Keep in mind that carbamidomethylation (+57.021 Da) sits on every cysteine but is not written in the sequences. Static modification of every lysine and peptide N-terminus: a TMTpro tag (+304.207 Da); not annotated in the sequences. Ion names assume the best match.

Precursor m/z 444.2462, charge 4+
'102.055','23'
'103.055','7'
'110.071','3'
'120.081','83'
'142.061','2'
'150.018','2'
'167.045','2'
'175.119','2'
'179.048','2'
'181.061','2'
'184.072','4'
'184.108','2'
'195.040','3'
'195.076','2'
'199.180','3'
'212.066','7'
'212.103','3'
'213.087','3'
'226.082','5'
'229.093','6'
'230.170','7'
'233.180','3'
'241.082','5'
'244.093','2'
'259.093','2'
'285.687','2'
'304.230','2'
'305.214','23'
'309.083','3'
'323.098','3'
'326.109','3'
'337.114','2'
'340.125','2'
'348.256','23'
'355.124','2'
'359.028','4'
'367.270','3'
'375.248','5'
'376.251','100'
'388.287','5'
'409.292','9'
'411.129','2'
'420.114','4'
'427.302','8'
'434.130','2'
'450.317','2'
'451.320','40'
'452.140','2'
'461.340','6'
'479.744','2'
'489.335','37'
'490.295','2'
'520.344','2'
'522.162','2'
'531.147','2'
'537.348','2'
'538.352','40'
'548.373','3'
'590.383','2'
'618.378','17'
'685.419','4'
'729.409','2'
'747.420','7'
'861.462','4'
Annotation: 451.320 y1, 538.352 y2, 685.419 y3, 376.251 b1, 489.335 b2, 618.378 b3, 747.420 b4, 861.462 b5, 520.344 y2-H2O, 729.409 b4-H2O, 348.256 a1, 461.340 a2, 590.383 a3, 226.082 int. EN-H2O, 229.093 int. NN, 241.082 int. EE-H2O, 244.093 int. EN, 259.093 int. EE, 102.055 imm E, 120.081 imm F, 305.214 tag ion
Top hit: AIEENNNFSK (prob. 75%); else ALEENNNFSK (prob. 25%)
I/L variants: identical fragment masses.
Precursor neutral mass: 1772.956 Da

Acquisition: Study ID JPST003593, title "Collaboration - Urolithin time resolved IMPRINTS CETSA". The sample was obtained from Homo sapiens. Time-resolved IMPRINTS-CETSA was used to profile changes in protein thermal stability and abundance in HEK293 cells treated with urolithin. Cells from three biological replicates treated with DMSO or urolithin for 30 min, 2 h, 6 h and 12 h were heated and multiplexed with TMT16 labels, and each multiplex was fractionated before LC-MS. enzyme=trypsin. Instrument: Q Exactive, HCD.